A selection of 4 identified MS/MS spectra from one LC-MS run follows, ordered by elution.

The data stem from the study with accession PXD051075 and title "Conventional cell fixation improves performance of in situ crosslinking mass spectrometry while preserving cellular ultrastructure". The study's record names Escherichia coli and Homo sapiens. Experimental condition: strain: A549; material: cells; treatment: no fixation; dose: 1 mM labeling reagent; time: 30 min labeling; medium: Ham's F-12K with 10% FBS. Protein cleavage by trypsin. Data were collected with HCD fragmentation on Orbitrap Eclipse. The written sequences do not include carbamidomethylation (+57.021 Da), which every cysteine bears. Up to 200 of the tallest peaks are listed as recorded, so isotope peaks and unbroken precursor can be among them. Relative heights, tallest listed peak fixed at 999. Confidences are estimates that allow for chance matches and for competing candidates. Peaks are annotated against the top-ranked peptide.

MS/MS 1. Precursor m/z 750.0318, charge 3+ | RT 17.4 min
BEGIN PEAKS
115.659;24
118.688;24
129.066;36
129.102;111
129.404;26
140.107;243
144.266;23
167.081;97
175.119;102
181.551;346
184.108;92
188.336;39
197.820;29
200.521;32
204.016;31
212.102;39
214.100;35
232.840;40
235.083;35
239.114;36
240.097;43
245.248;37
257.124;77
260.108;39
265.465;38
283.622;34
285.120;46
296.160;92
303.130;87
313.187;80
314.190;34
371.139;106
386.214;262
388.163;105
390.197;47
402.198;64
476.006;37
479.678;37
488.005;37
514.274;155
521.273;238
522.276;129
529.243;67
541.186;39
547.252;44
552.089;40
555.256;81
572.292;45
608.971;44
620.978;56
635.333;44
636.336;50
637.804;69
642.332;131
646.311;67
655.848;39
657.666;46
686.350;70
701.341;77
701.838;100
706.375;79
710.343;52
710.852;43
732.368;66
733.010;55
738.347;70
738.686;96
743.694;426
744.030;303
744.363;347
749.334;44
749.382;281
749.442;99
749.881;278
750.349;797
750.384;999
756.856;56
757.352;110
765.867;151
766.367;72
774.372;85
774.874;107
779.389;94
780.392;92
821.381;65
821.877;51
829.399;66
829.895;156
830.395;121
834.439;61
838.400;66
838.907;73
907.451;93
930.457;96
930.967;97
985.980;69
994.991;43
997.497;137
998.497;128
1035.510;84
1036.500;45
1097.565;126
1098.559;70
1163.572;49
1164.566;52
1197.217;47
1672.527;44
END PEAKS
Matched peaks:
* 175.12 = y1 +R
* 386.21 = y3 +PN
* 514.27 = y4 +Q
* 642.33 = y5 +Q
* 779.39 = y6 +H
* 390.20 = y6²⁺
* 907.45 = y7 +Q
* 1035.51 = y8 +Q
* 1163.57 = y9 +Q
* 646.31 = y10²⁺ +Q
* 710.34 = y11²⁺ +Q
* 774.37 = y12²⁺ +Q
* 838.40 = y13²⁺ +Q
* 930.46 = y14²⁺ +K[Propionyl]
* 260.11 = b2 +QM
* 388.16 = b3 +Q
* 572.29 = b4 +K[Propionyl]
* 637.80 = y10-NH3²⁺
* 701.84 = y11-NH3²⁺
* 765.87 = y12-NH3²⁺
* 829.90 = y13-NH3²⁺
* 985.98 = y15-NH3²⁺
* 371.14 = b3-NH3
* 555.26 = b4-NH3
* 743.69 = prec-H2O³⁺
* 744.03 = prec-H2O³⁺ 13C
* 744.36 = prec-H2O³⁺ 13C2
* 766.37 = y12-NH3²⁺ 13C
* 774.87 = y12²⁺ 13C
* 780.39 = y6 13C
* 830.40 = y13-NH3²⁺ 13C
* 838.91 = y13²⁺ 13C
* 930.97 = y14²⁺ 13C
* 1164.57 = y9 13C
Peptide: QMQK[Propionyl]QQQQQQQHQQPNR with an M+1 precursor, probability 0.90
Calculated monoisotopic mass: 2246.0723 Da; Matched intensity: 36%; Source protein: GRB10-interacting GYF protein 2 (GIGYF2, Q6Y7W6)

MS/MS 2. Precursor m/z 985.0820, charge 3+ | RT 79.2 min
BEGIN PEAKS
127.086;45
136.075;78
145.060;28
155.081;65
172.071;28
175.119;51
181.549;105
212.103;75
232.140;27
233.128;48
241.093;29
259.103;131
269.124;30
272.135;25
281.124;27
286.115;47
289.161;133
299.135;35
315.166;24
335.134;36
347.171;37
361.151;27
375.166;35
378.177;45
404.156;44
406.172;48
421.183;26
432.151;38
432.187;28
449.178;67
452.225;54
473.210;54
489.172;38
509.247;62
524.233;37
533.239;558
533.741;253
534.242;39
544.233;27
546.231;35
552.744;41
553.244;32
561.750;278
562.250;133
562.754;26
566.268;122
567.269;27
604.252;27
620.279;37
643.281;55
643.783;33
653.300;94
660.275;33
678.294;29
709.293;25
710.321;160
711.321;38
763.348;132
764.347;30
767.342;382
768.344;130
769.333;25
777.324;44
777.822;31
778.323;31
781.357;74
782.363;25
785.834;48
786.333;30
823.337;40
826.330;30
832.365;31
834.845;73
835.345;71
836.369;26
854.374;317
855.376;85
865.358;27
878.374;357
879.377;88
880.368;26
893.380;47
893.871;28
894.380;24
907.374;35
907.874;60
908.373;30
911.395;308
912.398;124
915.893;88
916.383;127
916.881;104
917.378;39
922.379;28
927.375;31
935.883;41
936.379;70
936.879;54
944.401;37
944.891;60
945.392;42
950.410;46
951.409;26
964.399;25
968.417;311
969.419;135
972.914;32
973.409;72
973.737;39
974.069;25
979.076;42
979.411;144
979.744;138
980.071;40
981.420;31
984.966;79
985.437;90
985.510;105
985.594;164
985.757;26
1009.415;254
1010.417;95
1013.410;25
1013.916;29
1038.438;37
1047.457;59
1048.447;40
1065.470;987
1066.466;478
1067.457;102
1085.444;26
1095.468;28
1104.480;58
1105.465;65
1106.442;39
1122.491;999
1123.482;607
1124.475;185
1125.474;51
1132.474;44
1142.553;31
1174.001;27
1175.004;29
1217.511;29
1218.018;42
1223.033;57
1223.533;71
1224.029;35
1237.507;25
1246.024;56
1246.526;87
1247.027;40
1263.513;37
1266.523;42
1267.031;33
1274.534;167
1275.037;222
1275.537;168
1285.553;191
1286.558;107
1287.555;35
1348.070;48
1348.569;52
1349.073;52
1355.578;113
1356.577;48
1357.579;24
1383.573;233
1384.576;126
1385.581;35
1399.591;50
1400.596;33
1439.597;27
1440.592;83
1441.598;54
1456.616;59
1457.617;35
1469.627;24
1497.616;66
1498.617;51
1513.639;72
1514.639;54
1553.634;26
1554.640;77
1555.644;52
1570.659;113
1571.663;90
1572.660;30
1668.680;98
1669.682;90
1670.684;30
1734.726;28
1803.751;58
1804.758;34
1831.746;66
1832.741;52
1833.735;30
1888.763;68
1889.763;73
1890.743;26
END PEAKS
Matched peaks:
* 175.12 = y1 +R
* 232.14 = y2 +G
* 289.16 = y3 +G
* 452.23 = y4 +Y
* 509.25 = y5 +G
* 566.27 = y6 +G
* 653.30 = y7 +S
* 710.32 = y8 +G
* 767.34 = y9 +G
* 854.37 = y10 +S
* 911.40 = y11 +G
* 968.42 = y12 +G
* 1065.47 = y13 +P
* 533.24 = y13²⁺
* 1122.49 = y14 +G
* 561.75 = y14²⁺
* 1285.55 = y15 +Y
* 643.28 = y15²⁺
* 1399.59 = y16 +N
* 1456.62 = y17 +G
* 1513.64 = y18 +G
* 1570.66 = y19 +G
* 785.83 = y19²⁺
* 915.89 = y21²⁺ +PY
* 944.40 = y22²⁺ +G
* 972.91 = y23²⁺ +G
* 1038.44 = y24²⁺ +M
* 1174.00 = y26²⁺ +RN[Deamidated]
* 1217.51 = y27²⁺ +S
* 1246.02 = y28²⁺ +G
* 1274.53 = y29²⁺ +G
* 1348.07 = y30²⁺ +F
* 145.06 = b2 +SG
* 259.10 = b3 +N
* 406.17 = b4 +F
* 763.35 = b8
* 878.37 = b9 +N[Deamidated]
* 1009.42 = b10 +M
* 1383.57 = b14
* 1440.59 = b15 +G
* 1497.62 = b16 +G
* 1554.64 = b17 +G
* 1668.68 = b18 +N
* 834.85 = b18²⁺
* 1831.75 = b19 +Y
* 916.38 = b19²⁺
* 1888.76 = b20 +G
* 944.89 = b20²⁺
* 272.14 = y3-NH3
* 375.17 = y9-H2O²⁺
* 836.37 = y10-H2O
* 893.38 = y11-H2O
* 950.41 = y12-H2O
* 1047.46 = y13-H2O
* 1048.45 = y13-NH3
* 524.23 = y13-H2O²⁺
* 1104.48 = y14-H2O
* 552.74 = y14-H2O²⁺
* 1439.60 = y17-NH3
* 1553.63 = y19-NH3
* 777.32 = y19-NH3²⁺
* 964.40 = y23-NH3²⁺
* 1237.51 = y28-NH3²⁺
* 241.09 = b3-H2O
* 826.33 = b18-NH3²⁺
* 907.37 = b19-H2O²⁺
* 935.88 = b20-H2O²⁺
* 936.38 = b20-NH3²⁺
* 1013.41 = b22-NH3²⁺
* 1085.44 = b24-NH3²⁺
* 378.18 = a4
* 981.42 = a10
* 1355.58 = a14
* 1469.63 = a16
* 1803.75 = a19
* 979.08 = prec-H2O³⁺
* 979.41 = prec-NH3³⁺
* 127.09 = GP-CO internal
* 155.08 = GP internal
* 172.07 = GN internal
* 212.10 = GGP internal
* 269.12 = GPGG internal
* 286.12 = GGGN internal
* 299.14 = PGGS internal
* 335.13 = GNY internal
* 432.19 = NYGP internal
* 546.23 = PYGGGN internal
* 136.08 = imm Y
* 533.74 = y13²⁺ 13C
* 534.24 = y13²⁺ 13C2
* 553.24 = y14-H2O²⁺ 13C
* 562.25 = y14²⁺ 13C
* 562.75 = y14²⁺ 13C2
* 567.27 = y6 13C
* 643.78 = y15²⁺ 13C
* 711.32 = y8 13C
* 764.35 = b8 13C
* 768.34 = y9 13C
* 777.82 = y19-NH3²⁺ 13C
* 778.32 = y19-NH3²⁺ 13C2
* 786.33 = y19²⁺ 13C
* 835.35 = b18²⁺ 13C
* 855.38 = y10 13C
* 879.38 = b9 13C
* 894.38 = y11-H2O 13C
* 907.87 = b19-H2O²⁺ 13C
* 908.37 = b19-H2O²⁺ 13C2
* 912.40 = y11 13C
* 916.88 = b19²⁺ 13C
* 917.38 = b19²⁺ 13C2
* 936.88 = b20-NH3²⁺ 13C
* 945.39 = b20²⁺ 13C
* 951.41 = y12-H2O 13C
* 969.42 = y12 13C
* 973.41 = y23²⁺ 13C
* 979.74 = prec-NH3³⁺ 13C
* 980.07 = prec-NH3³⁺ 13C2
* 1010.42 = b10 13C
* 1013.92 = b22-NH3²⁺ 13C
* 1066.47 = y13 13C
* 1218.02 = y27²⁺ 13C
* 1246.53 = y28²⁺ 13C
* 1247.03 = y28²⁺ 13C2
* 1275.04 = y29²⁺ 13C
* 1275.54 = y29²⁺ 13C2
* 1286.56 = y15 13C
* 1287.56 = y15 13C2
* 1348.57 = y30²⁺ 13C
* 1349.07 = y30²⁺ 13C2
* 1356.58 = a14 13C
* 1357.58 = a14 13C2
* 1384.58 = b14 13C
* 1385.58 = b14 13C2
* 1400.60 = y16 13C
* 1441.60 = b15 13C
* 1457.62 = y17 13C
* 1498.62 = b16 13C
* 1514.64 = y18 13C
* 1555.64 = b17 13C
* 1571.66 = y19 13C
* 1572.66 = y19 13C2
* 1669.68 = b18 13C
* 1670.68 = b18 13C2
* 1804.76 = a19 13C
* 1832.74 = b19 13C
* 1833.74 = b19 13C2
* 1889.76 = b20 13C
Peptide: SGNFGGSRN[Deamidated]MGGPYGGGNYGPGGSGGSGGYGGR, probability 0.90
Calculated monoisotopic mass: 2952.2230 Da; Matched intensity: 82%; Source protein: Heterogeneous nuclear ribonucleoproteins A2/B1 (HNRNPA2B1, P22626)

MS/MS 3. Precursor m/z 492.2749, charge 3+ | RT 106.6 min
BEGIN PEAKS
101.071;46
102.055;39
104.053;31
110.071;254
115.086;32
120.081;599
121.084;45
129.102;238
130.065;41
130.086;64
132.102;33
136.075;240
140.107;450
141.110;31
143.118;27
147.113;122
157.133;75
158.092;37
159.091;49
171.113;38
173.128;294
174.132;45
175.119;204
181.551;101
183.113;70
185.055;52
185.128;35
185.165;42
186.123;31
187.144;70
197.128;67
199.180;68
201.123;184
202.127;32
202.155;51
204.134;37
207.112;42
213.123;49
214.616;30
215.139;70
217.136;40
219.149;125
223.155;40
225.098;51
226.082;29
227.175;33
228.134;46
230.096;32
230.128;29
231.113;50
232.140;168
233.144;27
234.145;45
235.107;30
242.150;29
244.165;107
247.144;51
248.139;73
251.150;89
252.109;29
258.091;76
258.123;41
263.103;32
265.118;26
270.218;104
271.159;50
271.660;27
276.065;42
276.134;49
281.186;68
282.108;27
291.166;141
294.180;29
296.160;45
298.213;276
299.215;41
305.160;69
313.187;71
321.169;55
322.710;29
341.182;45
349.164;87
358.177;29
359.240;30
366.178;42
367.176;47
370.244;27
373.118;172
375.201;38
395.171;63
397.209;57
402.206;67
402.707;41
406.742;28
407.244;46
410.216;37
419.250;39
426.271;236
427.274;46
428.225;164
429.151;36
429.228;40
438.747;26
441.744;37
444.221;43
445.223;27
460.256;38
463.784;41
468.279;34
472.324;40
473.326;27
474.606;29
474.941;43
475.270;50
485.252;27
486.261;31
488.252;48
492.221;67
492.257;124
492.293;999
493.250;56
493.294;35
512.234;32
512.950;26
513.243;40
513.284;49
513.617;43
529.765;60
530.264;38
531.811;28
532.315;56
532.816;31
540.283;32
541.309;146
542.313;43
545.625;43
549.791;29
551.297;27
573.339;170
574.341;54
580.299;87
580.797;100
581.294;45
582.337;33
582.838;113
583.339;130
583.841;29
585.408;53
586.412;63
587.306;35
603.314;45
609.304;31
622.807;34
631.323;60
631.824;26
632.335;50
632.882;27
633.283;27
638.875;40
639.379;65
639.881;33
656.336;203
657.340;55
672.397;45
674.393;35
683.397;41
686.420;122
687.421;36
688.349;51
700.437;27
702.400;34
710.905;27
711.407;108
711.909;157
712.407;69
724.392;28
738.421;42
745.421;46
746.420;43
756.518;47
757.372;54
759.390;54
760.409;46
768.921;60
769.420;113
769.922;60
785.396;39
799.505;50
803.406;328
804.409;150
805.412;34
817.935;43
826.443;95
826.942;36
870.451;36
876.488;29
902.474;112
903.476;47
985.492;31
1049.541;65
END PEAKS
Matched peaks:
* 147.11 = y1 +K
* 204.13 = y2 +G
* 291.17 = y3 +S
* 428.23 = y4 +H
* 214.62 = y4²⁺
* 541.31 = y5 +L
* 271.16 = y5²⁺
* 656.34 = y6 +D
* 803.41 = y7 +F
* 402.21 = y7²⁺
* 902.47 = y8 +V
* 1049.54 = y9 +F
* 298.21 = b2 +LK[Propionyl]
* 426.27 = b3 +Q
* 573.34 = b4 +F
* 129.10 = y1-H2O
* 130.09 = y1-NH3
* 186.12 = y2-H2O
* 410.22 = y4-H2O
* 785.40 = y7-H2O
* 580.30 = y10-H2O²⁺
* 281.19 = b2-NH3
* 270.22 = a2
* 366.18 = DLH internal
* 375.20 = QFV internal
* 460.26 = K[Propionyl]QF internal
* 513.24 = FDLH internal
* 101.07 = imm Q
* 110.07 = imm H
* 120.08 = imm F
* 121.08 = imm F 13C
* 271.66 = y5²⁺ 13C
* 299.22 = b2 13C
* 402.71 = y7²⁺ 13C
* 427.27 = b3 13C
* 429.23 = y4 13C
* 542.31 = y5 13C
* 574.34 = b4 13C
* 580.80 = y10-H2O²⁺ 13C
* 581.29 = y10-H2O²⁺ 13C2
* 657.34 = y6 13C
* 804.41 = y7 13C
* 805.41 = y7 13C2
* 903.48 = y8 13C
Peptide: LK[Propionyl]QFVFDLHSGK, probability 0.90
Calculated monoisotopic mass: 1473.7980 Da; Matched intensity: 32%; Source protein: Endoplasmic reticulum resident protein 44 (ERP44, Q9BS26)

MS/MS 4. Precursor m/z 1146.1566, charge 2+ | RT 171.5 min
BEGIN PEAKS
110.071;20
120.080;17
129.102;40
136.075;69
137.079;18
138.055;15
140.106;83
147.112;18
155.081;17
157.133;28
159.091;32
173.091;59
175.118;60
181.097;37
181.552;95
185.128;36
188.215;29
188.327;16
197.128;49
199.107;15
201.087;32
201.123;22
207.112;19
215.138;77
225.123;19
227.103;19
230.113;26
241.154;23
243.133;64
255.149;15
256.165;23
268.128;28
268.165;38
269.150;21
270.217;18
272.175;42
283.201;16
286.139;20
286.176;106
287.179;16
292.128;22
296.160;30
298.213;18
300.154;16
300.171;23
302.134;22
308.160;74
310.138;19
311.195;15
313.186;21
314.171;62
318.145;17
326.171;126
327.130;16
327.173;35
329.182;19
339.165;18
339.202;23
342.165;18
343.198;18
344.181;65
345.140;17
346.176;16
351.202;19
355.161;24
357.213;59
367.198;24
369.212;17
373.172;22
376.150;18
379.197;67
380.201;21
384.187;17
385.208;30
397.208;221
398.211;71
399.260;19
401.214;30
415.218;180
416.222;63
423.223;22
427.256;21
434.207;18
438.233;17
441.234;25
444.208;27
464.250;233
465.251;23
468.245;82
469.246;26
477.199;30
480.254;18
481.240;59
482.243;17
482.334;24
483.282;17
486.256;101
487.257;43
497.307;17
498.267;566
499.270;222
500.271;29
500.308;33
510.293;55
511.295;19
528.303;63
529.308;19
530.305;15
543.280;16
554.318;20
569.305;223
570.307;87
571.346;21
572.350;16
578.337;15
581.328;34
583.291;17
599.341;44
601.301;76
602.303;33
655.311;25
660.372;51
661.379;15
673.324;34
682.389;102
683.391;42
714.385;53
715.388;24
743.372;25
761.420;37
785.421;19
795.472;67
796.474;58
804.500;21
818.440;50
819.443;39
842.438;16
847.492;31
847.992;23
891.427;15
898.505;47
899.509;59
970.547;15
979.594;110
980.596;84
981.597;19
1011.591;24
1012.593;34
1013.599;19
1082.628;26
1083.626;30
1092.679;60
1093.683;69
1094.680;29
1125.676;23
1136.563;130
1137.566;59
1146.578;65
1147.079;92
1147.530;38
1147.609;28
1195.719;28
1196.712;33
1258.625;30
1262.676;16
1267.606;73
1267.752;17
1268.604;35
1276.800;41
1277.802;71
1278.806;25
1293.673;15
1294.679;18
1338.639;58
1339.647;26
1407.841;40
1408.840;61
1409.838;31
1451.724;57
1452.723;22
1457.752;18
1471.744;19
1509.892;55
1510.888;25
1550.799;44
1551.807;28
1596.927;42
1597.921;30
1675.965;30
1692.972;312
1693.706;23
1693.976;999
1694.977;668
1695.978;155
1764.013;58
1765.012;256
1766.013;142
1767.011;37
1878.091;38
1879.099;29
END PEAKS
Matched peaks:
* 175.12 = y1 +R
* 401.21 = y3 +PE
* 498.27 = y4 +P
* 569.31 = y5 +A
* 682.39 = y6 +I
* 795.47 = y7 +I
* 979.59 = y8 +K[Propionyl]
* 1092.68 = y9 +I
* 1276.80 = y10 +K[Propionyl]
* 1407.84 = y11 +M
* 1692.97 = y14 +PST
* 1764.01 = y15 +A
* 243.13 = b2 +EI
* 344.18 = b3 +T
* 415.22 = b4 +A
* 528.30 = b5 +L
* 599.34 = b6 +A
* 384.19 = y3-NH3
* 480.25 = y4-H2O
* 481.24 = y4-NH3
* 225.12 = b2-H2O
* 326.17 = b3-H2O
* 397.21 = b4-H2O
* 510.29 = b5-H2O
* 581.33 = b6-H2O
* 215.14 = a2
* 500.31 = a5
* 571.35 = a6
* 256.17 = ALA internal
* 268.13 = PST-H2O internal
* 268.17 = ITA-H2O internal
* 286.14 = PST internal
* 286.18 = ITA internal
* 298.21 = IIA internal
* 357.21 = TALA internal
* 369.21 = LAPS internal
* 399.26 = ITAL internal
* 482.33 = K[Propionyl]IK[Propionyl] internal
* 530.31 = TMK[Propionyl]I internal
* 601.30 = PSTMK[Propionyl] internal
* 714.39 = PSTMK[Propionyl]I internal
* 287.18 = ITA internal 13C
* 327.17 = b3-H2O 13C
* 398.21 = b4-H2O 13C
* 416.22 = b4 13C
* 482.24 = y4-NH3 13C
* 499.27 = y4 13C
* 500.27 = y4 13C2
* 511.30 = b5-H2O 13C
* 529.31 = b5 13C
* 570.31 = y5 13C
* 572.35 = a6 13C
* 602.30 = PSTMK[Propionyl] internal 13C
* 683.39 = y6 13C
* 715.39 = PSTMK[Propionyl]I internal 13C
* 796.47 = y7 13C
* 980.60 = y8 13C
* 981.60 = y8 13C2
* 1093.68 = y9 13C
* 1094.68 = y9 13C2
* 1408.84 = y11 13C
* 1409.84 = y11 13C2
Peptide: EITALAPSTMK[Propionyl]IK[Propionyl]IIAPPER, probability 0.90
Calculated monoisotopic mass: 2290.2970 Da; Matched intensity: 39%